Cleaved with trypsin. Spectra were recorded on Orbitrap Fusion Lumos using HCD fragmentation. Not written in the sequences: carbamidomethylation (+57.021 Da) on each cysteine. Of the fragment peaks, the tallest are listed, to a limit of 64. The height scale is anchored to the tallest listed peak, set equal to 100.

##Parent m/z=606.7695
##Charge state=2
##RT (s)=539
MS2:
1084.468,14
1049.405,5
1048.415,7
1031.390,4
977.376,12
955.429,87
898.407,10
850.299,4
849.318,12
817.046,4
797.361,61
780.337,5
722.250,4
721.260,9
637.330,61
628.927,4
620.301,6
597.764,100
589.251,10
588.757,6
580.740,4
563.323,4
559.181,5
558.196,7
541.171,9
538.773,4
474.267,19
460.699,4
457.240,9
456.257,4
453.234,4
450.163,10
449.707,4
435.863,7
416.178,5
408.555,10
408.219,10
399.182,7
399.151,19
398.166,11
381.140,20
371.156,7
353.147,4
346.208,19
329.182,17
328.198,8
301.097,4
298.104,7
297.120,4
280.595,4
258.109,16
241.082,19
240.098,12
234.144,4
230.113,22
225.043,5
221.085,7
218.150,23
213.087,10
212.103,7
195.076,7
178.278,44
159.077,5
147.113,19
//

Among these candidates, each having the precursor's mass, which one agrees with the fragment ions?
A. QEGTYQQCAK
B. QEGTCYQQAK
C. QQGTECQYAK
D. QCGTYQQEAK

Answer: B, QEGTCYQQAK. Per candidate, the matched b and y ions number 10 for A, 13 for B, 3 for C and 3 for D.

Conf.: 99%
Peak annotations:
ion	m/z
y1	147.113
int GT	159.077
y2	218.150
a2	230.113
b2-H2O	240.098
b2-NH3	241.082
b2	258.109
b3-H2O	297.120
b3-NH3	298.104
y3-H2O	328.198
y3-NH3	329.182
y3	346.208
b4-H2O	398.166
b4-NH3	399.151
y6++	399.182
b4	416.178
y7++	449.707
y4-H2O	456.257
y4-NH3	457.240
y4	474.267
b5-H2O	558.196
b5-NH3	559.181
precursor-H2O++	597.764
y5-NH3	620.301
y5	637.330
b6-H2O	721.260
b6-NH3	722.250
y6-NH3	780.337
y6	797.361
b7-H2O	849.318
b7-NH3	850.299
y7	898.407
y8	955.429
b8-H2O	977.376
b9-H2O	1048.415
b9-NH3	1049.405
y9	1084.468